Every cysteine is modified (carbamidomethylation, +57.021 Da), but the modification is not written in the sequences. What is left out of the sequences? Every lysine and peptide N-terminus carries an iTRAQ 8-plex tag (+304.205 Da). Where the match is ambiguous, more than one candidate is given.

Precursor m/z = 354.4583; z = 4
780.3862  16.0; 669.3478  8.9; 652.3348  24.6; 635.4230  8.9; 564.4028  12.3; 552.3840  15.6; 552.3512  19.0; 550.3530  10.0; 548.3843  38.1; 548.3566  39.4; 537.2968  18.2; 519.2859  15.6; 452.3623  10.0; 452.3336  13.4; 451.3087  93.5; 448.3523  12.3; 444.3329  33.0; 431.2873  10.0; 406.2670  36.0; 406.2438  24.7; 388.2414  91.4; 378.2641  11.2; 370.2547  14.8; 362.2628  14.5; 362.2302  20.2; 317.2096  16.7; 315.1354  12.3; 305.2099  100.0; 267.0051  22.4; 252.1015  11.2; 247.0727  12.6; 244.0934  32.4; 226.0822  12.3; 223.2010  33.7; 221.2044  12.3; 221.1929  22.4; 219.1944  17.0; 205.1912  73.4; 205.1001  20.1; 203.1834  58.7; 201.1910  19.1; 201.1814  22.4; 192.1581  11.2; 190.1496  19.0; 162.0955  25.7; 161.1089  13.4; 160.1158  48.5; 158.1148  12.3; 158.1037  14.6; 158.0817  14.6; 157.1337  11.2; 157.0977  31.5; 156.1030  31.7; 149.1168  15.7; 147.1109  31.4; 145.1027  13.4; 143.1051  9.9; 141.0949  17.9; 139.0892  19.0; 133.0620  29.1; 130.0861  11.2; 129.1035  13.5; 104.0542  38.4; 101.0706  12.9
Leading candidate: TMDQALK [0.90]
Modified residues: only the fixed ones
Elemental formula: C47[13C]14H107N15[15N]2O18S
Calculated mass: 1413.8111 Da
Share of listed intensity explained: 12%
Backbone bonds with an ion: 5 of 6
From protein: Tropomyosin 2 (TPM2, A0ABI7X2U1)
Neutral mass: 1413.804 Da
Order taken from the database: L6-K7
Ion assignments: 564.4028: y2 | 406.2670: b1 | 537.2968: b2 | 652.3348: b3 | 780.3862: b4 | 519.2859: b2-H2O | 378.2641: a1 | 101.0706: immonium Q | 104.0542: immonium M

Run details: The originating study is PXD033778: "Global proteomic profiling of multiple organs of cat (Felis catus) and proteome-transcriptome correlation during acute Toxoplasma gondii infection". This sample is of Felis catus origin. Recorded for this sample: time: 7 days post-infection. Cleavage enzyme: trypsin. Instrument for these spectra: TripleTOF 5600.